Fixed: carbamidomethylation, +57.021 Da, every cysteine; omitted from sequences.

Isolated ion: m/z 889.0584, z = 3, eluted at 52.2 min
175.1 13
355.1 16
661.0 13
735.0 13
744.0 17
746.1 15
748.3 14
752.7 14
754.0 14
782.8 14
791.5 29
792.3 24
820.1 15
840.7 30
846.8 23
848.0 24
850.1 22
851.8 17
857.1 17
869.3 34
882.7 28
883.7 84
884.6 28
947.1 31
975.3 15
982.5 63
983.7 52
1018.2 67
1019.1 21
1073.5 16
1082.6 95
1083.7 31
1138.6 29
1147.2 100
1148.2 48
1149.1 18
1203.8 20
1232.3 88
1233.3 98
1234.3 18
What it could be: {"TTGLEEAAEAETAKDNGEAEDQEEK": "99%"}
Mods: none
Formula: C106H169N29O51
Precursor error: +0.4 ppm
Matched intensity: 44%
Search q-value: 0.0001
Protein match: SRSF protein kinase 2 (SRPK2, P78362)
Residues: 327-351
Assignments:
175.1 13 unknown
355.1 16 b4-18
661.0 13 unknown
735.0 13 unknown
744.0 17 unknown
746.1 15 unknown
748.3 14 unknown
752.7 14 unknown
754.0 14 unknown
782.8 14 y14^2+
791.5 29 unknown
792.3 24 unknown
820.1 15 unknown
840.7 30 unknown
846.8 23 y15^2+
848.0 24 y7
850.1 22 unknown
851.8 17 unknown
857.1 17 unknown
869.3 34 unknown
882.7 28 y16^2+
883.7 84 unknown
884.6 28 unknown
947.1 31 y17^2+
975.3 15 unknown
982.5 63 y18^2+
983.7 52 unknown
1018.2 67 y19^2+
1019.1 21 unknown
1073.5 16 y20-18^2+
1082.6 95 y20^2+
1083.7 31 unknown
1138.6 29 unknown
1147.2 100 y21^2+
1148.2 48 unknown
1149.1 18 unknown
1203.8 20 y22^2+
1232.3 88 y23^2+
1233.3 98 unknown
1234.3 18 unknown

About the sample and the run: Sample source (organism): Homo sapiens. Sample conditions: strain: HEK293 Flp-In T-REx; material: centrosome-nucleus complexes; extract: streptavidin pull-down (BioID). Enzyme used for proteolysis: trypsin. Instrument used: Orbitrap Fusion. Fragmentation used: CID. Fragment masses are of low resolution, good to about 0.5 m/z.